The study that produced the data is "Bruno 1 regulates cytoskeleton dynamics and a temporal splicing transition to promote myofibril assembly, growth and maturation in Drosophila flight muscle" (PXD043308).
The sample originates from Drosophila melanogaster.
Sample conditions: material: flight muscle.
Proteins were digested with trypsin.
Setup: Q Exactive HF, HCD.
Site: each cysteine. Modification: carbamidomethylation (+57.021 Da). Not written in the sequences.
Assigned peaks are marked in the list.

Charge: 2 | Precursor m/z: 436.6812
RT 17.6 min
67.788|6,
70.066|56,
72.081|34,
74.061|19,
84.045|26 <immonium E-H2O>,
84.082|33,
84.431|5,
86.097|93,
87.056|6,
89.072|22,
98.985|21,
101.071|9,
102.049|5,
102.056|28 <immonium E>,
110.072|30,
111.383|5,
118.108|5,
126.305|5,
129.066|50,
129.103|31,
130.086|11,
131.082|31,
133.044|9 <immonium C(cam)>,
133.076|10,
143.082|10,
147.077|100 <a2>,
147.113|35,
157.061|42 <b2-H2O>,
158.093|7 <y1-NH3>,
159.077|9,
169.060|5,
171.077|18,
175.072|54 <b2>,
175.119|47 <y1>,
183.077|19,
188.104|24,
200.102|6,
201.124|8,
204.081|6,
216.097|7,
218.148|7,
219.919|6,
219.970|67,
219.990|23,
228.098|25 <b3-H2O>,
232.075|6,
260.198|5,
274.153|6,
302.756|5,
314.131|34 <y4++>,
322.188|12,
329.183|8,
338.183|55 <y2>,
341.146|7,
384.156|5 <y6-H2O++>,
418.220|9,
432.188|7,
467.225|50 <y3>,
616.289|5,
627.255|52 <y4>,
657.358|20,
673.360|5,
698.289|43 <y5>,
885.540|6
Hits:
#1 SSACEYR: high, 99%
Modified residues: only the fixed ones
Calculated mass: 871.3494 Da
Backbone bonds with an ion: 5 of 6